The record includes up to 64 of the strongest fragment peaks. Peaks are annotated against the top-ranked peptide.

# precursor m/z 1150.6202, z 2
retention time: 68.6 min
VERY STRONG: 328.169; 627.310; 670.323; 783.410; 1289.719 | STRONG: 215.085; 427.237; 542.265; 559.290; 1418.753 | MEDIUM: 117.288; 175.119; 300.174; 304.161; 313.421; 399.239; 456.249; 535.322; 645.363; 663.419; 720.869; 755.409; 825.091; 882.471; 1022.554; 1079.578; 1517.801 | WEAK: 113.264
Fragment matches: y1 +R (175.119) | y2 +E (304.161) | y5 +PPE (627.310) | y6 +K (755.409) | y9 +PGL (1022.554) | y10 +G (1079.578) | y12 +PL (1289.719) | y12++ (645.363) | y13 +E (1418.753) | b2 +(+26)-MG (215.085) | b3 +L (328.169) | b4 +V (427.237) | b5 +D (542.265) | b6 +Q (670.323) | b7 +L (783.410) | b8 +V (882.471) | a3 (300.174) | a4 (399.239) | internal PLGPGL (535.322)
Best candidate: (+26)-MGLVDQLVEPLGPGLKPPEER, 0.90
Mods: an acetaldehyde adduct on the N-terminus; Theoretical neutral mass: 2299.2246 Da; Matched intensity: 87%; Measured neutral mass: 2299.226 Da; Residues the ladder does not order: M1-G2, P10-L11, P13-L15, P17-E19

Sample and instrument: Organism(s): Homo sapiens. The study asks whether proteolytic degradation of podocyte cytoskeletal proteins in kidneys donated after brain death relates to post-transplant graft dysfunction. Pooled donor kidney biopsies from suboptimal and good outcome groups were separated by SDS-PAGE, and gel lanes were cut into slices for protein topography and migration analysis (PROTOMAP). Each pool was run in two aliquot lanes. Digestion: trypsin. Data were collected on Q Exactive HF.